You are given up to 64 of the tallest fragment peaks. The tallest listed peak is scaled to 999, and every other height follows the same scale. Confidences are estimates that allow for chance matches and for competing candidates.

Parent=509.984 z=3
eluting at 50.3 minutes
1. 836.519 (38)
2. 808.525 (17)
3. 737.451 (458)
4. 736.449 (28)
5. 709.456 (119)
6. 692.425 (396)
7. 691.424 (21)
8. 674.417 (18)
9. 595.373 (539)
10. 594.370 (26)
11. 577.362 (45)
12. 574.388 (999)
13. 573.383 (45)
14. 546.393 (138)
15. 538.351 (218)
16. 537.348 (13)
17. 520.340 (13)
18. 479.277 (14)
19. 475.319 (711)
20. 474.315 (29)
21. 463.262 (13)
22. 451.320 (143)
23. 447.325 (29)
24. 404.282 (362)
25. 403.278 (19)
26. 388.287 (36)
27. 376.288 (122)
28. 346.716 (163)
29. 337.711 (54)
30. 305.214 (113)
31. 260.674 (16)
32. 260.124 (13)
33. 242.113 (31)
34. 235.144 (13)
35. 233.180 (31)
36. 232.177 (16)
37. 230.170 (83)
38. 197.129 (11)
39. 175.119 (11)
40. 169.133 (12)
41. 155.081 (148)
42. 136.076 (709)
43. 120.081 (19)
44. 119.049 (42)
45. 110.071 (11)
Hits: {"(tmtpro)-VAVYVPGSK(tmtpro)": "99%"}
Modifications: a TMTpro tag on the N-terminus and a TMTpro tag on K9
Theoretical neutral mass: 1526.9318 Da
Share of listed intensity explained: 92%
Backbone bonds with an ion: 8 of 8
Protein: Eukaryotic translation initiation factor 2A (EIF2A, Q9BY44)
Protein's organism: Homo sapiens
Matched peaks: b3+ 574.388 | b2+ 475.319 | imm. Y 136.076 | y3+ 595.373 | b4+ 737.451 | y4+ 692.425 | b1+ 404.282 | y2+ 538.351 | y4++ 346.716 | internal PG 155.081 | y1+ 451.320 | a3+ 546.393 | a1+ 376.288 | a4+ 709.456 | intact tag 305.214 | y4-H2O++ 337.711 | y3-H2O+ 577.362 | b5+ 836.519 | internal PGS 242.113 | a2+ 447.325 | y4-H2O+ 674.417 | a5+ 808.525 | y2-H2O++ 260.674 | y2-H2O+ 520.340 | internal VP-CO 169.133 | internal VP 197.129

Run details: Biological source: Homo sapiens. Protease for the digest: trypsin. Setup: Q Exactive, HCD.